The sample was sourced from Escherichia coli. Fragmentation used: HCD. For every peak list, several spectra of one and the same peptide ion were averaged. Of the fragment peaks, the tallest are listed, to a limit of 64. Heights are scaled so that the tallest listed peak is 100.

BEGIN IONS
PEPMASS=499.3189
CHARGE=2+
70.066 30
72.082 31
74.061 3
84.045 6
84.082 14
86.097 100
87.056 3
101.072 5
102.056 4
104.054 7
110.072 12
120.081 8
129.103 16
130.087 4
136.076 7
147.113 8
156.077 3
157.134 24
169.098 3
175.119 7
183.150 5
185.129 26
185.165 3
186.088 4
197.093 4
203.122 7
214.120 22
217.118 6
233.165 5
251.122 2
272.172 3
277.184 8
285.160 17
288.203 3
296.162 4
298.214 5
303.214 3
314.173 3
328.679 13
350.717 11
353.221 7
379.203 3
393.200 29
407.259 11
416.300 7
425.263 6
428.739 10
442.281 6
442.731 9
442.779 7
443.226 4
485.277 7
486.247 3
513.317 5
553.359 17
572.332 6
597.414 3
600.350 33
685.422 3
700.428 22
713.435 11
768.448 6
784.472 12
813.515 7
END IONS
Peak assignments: 147.113 y1; 303.214 y2; 416.300 y3; 553.359 y4; 277.184 y4^2+; 700.428 y5; 350.717 y5^2+; 813.515 y6; 407.259 y6^2+; 442.779 y7^2+; 185.129 b2; 298.214 b3; 129.103 y1-18; 130.087 y1-17; 157.134 a2; 84.082 Imm-K-17; 86.097 Imm-L/I; 110.072 Imm-H; 120.081 Imm-F
ID: LAIFHLRK - 0.99
PTMs: none; Monoisotopic mass: 996.6233 Da; Protein match: Ribonucleoside-diphosphate reductase 1 subunit alpha (nrdA, P00452); Position in protein: 84-91; Organism: Escherichia coli